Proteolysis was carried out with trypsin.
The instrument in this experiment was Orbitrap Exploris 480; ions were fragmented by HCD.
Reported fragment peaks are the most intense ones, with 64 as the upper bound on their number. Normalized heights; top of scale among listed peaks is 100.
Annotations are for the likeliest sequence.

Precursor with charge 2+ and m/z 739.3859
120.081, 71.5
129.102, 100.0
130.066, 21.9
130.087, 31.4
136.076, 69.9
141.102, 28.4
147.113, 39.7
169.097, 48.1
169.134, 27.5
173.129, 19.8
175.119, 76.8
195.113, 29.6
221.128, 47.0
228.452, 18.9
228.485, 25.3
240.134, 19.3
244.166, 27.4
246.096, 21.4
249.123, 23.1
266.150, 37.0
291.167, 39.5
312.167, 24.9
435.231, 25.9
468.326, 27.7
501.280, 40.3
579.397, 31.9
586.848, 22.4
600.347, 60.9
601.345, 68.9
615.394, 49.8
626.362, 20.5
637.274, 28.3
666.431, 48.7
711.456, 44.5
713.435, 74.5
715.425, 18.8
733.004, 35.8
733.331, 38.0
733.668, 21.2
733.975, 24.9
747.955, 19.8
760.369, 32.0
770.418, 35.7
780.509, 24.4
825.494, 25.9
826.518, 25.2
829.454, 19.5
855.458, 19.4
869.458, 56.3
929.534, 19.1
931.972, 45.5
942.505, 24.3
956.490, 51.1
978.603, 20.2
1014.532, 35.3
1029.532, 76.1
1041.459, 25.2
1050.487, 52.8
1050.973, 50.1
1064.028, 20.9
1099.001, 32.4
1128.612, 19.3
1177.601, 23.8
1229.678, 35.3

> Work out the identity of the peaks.
y1 +R (175.119), y7 (855.458), y8 +S (942.505), y9 +S (1029.532), y10 +V (1128.612), b2 +TF (249.123), a2 (221.128), imm(F) (120.081)

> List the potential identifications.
{"TFTVSSSLTEHIR": "near certain, 99%"}

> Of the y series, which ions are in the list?
y1, y7, y8, y9 and y10.